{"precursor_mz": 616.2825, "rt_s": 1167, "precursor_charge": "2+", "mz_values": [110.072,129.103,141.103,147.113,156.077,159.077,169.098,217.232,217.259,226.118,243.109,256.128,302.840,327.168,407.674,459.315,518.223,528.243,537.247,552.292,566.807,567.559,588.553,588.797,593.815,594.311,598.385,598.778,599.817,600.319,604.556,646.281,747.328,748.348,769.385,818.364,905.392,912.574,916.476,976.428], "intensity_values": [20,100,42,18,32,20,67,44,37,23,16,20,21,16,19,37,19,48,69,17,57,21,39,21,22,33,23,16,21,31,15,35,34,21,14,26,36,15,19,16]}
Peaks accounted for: immonium H (110.072), y1 (156.077), b2 (159.077), y2 (243.109), b3 (256.128), b4 (327.168), y5 (518.223), y12-H2O++ (528.243), y12++ (537.247), y7 (646.281), y8 (747.328), y9 (818.364), y10 (905.392), y11 (976.428)
Candidates, best first:
* GTPASATGASTSSH	almost certain
Elemental formula: C48H78N16O22 | Theoretical neutral mass: 1230.5477 Da | Error: +2.3 ppm | Cleavages seen: 9 of 13 | Measured neutral mass: 1230.550 Da

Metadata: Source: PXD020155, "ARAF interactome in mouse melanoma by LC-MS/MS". The biological source of the sample is Mus musculus. Sample details: strain: NRAS-mutated mouse melanoma cells; material: cultured melanoma cells; medium: HAM F-12 with 10% fetal bovine serum; extract: anti-ARAF immunoprecipitation, on-bead tryptic digest. The digest was prepared with trypsin. The peptide ions were fragmented by HCD; the mass spectrometer was Q Exactive HF-X.